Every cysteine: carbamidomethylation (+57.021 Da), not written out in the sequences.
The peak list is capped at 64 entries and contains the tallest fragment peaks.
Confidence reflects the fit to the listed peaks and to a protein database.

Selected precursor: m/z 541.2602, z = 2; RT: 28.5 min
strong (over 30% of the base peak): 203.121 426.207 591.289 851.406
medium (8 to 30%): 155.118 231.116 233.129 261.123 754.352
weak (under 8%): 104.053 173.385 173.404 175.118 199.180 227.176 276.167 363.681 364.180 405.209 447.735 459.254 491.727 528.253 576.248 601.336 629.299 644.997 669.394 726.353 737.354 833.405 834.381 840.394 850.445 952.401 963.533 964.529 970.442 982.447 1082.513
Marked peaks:
ion	m/z
y1 +R	175.118
y2 +T	276.167
y3 +E	405.209
y4 +W	591.289
y5 +Y	754.352
y6 +P	851.406
y6^2	426.207
y7 +M	982.447
y7^2	491.727
b2 +VM	231.116
y6-17	834.381
a2	203.121
internal PY-28	233.129
internal PY	261.123
internal PYWE	576.248
M immonium	104.053
Potential peptides:
1) VMPYWETR, 0.99
Theoretical neutral mass: 1080.5063 Da
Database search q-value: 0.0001
Species: Ferrimicrobium acidiphilum
Probably mixed in: LLGAIHSDGVILENPTSHER [z=4] - b2 227.176, y4 528.253, y5 629.299, y6 726.353, y7 840.394, b10 963.533

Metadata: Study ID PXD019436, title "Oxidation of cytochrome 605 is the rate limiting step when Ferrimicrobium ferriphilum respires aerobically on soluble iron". Material from Ferrimicrobium acidiphilum DSM 19497 was analysed. Digestion: trypsin. Instrument = Orbitrap Fusion; fragmentation = HCD.